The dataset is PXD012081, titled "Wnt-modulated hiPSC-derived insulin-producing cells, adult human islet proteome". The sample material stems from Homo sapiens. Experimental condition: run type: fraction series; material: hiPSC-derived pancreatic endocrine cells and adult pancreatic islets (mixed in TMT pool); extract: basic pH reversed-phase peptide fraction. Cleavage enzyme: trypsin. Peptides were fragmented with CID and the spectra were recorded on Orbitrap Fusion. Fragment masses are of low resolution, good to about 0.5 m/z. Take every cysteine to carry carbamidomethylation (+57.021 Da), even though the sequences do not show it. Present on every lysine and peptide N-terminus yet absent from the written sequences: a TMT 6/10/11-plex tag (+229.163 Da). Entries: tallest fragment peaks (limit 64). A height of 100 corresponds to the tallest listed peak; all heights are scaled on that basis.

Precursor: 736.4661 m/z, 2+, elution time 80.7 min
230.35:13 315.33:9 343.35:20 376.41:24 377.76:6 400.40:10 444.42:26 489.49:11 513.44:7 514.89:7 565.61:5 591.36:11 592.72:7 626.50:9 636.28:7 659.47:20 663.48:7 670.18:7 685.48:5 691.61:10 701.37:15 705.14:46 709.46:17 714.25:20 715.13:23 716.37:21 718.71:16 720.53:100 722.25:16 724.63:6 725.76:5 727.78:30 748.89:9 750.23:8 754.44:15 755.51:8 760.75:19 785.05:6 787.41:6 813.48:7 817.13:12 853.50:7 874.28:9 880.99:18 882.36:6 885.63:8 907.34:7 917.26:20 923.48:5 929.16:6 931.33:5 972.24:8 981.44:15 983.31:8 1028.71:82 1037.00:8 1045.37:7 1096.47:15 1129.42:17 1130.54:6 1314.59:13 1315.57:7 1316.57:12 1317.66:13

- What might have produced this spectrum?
  #1 LTPGSQGLLK	99%

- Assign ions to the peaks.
  315.33 a1, 343.35 b1, 376.41 y1, 444.42 b2, 489.49 y2, 513.44 a3, 514.89 y8++, 565.61 y9++, 659.47 y4, 685.48 b5, 727.78 prec-H2O++, 787.41 y5, 813.48 b6, 853.50 b7-NH3, 1028.71 y8